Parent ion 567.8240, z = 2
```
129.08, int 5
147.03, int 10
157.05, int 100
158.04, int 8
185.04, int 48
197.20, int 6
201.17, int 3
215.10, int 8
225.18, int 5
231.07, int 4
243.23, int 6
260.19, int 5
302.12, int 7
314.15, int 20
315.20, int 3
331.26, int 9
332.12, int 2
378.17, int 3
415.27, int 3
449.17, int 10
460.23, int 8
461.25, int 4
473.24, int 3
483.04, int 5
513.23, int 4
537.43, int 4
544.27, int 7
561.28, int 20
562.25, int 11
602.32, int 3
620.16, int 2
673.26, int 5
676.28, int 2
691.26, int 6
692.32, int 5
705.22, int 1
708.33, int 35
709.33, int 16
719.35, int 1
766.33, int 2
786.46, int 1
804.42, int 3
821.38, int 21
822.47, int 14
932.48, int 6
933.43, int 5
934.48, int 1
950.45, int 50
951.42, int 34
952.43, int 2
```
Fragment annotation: y1-18 = 129.08; y1 = 147.03; a2 = 157.05; b2 = 185.04; y2 = 260.19; b3 = 314.15; y3 = 331.26; y4 = 460.23; y5-17 = 544.27; y5 = 561.28; y6-17 = 691.26; y6 = 708.33; y6 13C = 709.33; y7 = 821.38; y7 13C = 822.47; y8-18 = 932.48; y8 = 950.45; y8 13C = 951.42
Possible peptides:
#1 AIELFTEAIK | high, 99%
Bond coverage: 8 of 9
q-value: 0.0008
Protein match: MGC78939 protein (st13.S, Q6DEC8)
Precursor neutral mass: 1133.633 Da
Order not shown by the fragments: A1-I2

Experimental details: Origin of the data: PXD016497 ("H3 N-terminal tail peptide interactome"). The sample was sourced from Xenopus laevis. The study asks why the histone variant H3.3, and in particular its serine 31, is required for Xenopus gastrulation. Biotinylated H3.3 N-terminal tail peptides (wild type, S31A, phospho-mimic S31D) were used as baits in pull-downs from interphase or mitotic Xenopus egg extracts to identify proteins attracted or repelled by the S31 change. Experimental condition: material: egg extract; extract: biotinylated H3.3 N-terminal tail peptide pull-down, streptavidin beads. Proteolytic enzyme: trypsin. Mass spectrometer Orbitrap Fusion, fragmentation HCD. Expect fragment mass errors of up to 0.5 m/z.